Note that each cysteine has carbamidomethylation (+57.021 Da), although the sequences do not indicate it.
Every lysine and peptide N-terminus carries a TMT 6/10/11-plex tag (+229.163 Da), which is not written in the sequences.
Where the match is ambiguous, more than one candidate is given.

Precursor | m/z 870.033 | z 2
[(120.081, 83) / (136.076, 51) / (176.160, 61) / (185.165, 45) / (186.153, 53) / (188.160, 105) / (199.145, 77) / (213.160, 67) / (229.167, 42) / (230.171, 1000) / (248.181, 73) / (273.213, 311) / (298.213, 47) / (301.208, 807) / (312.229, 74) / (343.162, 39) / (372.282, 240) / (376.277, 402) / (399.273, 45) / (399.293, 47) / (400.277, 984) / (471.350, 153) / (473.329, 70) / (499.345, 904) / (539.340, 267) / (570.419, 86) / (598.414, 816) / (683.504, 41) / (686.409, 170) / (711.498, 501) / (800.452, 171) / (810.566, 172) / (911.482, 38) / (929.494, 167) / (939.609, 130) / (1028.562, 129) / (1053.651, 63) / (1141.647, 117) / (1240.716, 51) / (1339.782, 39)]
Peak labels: imm. F 120.081, imm. Y 136.076, int(VL-CO) 185.165, int(VV) 199.145, int(VL) 213.160, whole tag 230.171, a1 273.213, int(VVV) 298.213, b1 301.208, int(VVL) 312.229, int(VEN) 343.162, a2 372.282, y1 376.277, b2 400.277, a3 471.350, b3 499.345, y2 539.340, a4 570.419, b4 598.414, a5 683.504, y3 686.409, b5 711.498, y4 800.452, b6 810.566, y5-H2O 911.482, y5 929.494, b7 939.609, y6 1028.562, b8 1053.651, y7 1141.647, y8 1240.716, y9 1339.782
Likeliest peptide: AVVVLVENFYK
Confidence: 99%
Modified residues: only the fixed ones; Theoretical neutral mass: 1738.0435 Da; From protein: Protein S100-A16 (S100a16, Q9D708)

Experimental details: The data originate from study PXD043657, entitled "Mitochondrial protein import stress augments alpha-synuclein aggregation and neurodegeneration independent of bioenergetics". The sample comes from Mus musculus. Digested with trypsin. MS instrument: Orbitrap Fusion Lumos.